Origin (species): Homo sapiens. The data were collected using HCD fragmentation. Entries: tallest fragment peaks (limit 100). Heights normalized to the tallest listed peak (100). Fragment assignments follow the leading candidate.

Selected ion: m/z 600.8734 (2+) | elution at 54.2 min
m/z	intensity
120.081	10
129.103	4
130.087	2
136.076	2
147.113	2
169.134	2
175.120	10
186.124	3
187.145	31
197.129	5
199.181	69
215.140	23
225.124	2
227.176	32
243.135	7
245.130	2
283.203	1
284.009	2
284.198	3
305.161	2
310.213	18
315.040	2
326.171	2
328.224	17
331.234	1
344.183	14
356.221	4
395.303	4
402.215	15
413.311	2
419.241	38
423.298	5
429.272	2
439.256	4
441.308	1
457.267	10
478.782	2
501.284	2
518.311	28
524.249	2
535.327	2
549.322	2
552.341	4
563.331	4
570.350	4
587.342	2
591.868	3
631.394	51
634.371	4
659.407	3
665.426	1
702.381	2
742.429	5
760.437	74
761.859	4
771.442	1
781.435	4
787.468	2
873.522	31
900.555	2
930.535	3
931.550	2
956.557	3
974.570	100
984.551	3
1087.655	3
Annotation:
imm F 120.08
int(VP-CO) 169.13
y1 175.12
int(IT-CO) 187.15
int(VP) 197.13
a2 199.18
int(IT) 215.14
int(LE-H2O) 225.12
b2 227.18
int(LE) 243.14
int(PF) 245.13
y2-NH3 305.16
b3-H2O 310.21
int(TLE-H2O) 326.17
b3 328.22
int(TLE) 344.18
int(LEI) 356.22
y3-NH3 402.22
a4 413.31
y3 419.24
b4-H2O 423.30
int(EIVP) 439.26
b4 441.31
int(ITLE) 457.27
y8-H2O^2 478.78
y4-NH3 501.28
y4 518.31
y9-H2O^2 535.33
b5-H2O 552.34
b5 570.35
prec-H2O^2 591.87
y5 631.39
b6-H2O 665.43
y6-H2O 742.43
y6 760.44
y7 873.52
y8-H2O 956.56
y8 974.57
y9 1087.66
ID: LITLEIVPFR, probability 0.99
PTMs: none
Formula: C58H97N13O14
Precursor error: +3.7 ppm
Intensity explained: 90%
Backbone bonds with an ion: 8 of 9
Protein match: Bifunctional 3'-phosphoadenosine 5'-phosphosulfate synthase 1 (PAPSS1, O43252)
Position in protein: 552-561
Organism: Homo sapiens
Stretches of unproven order: P8-F9